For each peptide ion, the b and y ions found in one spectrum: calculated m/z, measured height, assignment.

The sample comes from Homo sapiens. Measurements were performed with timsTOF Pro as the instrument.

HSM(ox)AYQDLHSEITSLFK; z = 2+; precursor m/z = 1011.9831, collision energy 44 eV
294.1812; I=88 = y2
494.2973; I=72 = y4
595.3450; I=99 = y5
606.2341; I=100 = b5
837.4716; I=42 = y7
849.3196; I=83 = b7
924.5037; I=96 = y8
1174.6466; I=72 = y10

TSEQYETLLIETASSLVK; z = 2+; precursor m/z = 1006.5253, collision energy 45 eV
246.1812; I=33 = y2
318.1296; I=13 = b3
446.1881; I=46 = b4
446.2973; I=35 = y4
533.3293; I=23 = y5
604.3665; I=42 = y6
609.2515; I=24 = b5
705.4141; I=61 = y7
738.2941; I=29 = b6
834.4567; I=100 = y8
839.3417; I=26 = b7
947.5408; I=39 = y9
952.4258; I=27 = b8
1060.6249; I=33 = y10
1065.5099; I=33 = b9
1173.7089; I=41 = y11
1274.7566; I=40 = y12
1307.6366; I=20 = b11
1403.7992; I=29 = y13

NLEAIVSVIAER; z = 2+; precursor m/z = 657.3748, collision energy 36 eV
228.1343; I=31 = b2
357.1768; I=52 = b3
375.1987; I=28 = y3
428.2140; I=41 = b4
488.2827; I=26 = y4
541.2980; I=22 = b5
587.3511; I=17 = y5
674.3832; I=100 = y6
727.3985; I=18 = b7
773.4516; I=39 = y7
886.5356; I=28 = y8
939.5510; I=21 = b9
957.5728; I=49 = y9
1086.6154; I=40 = y10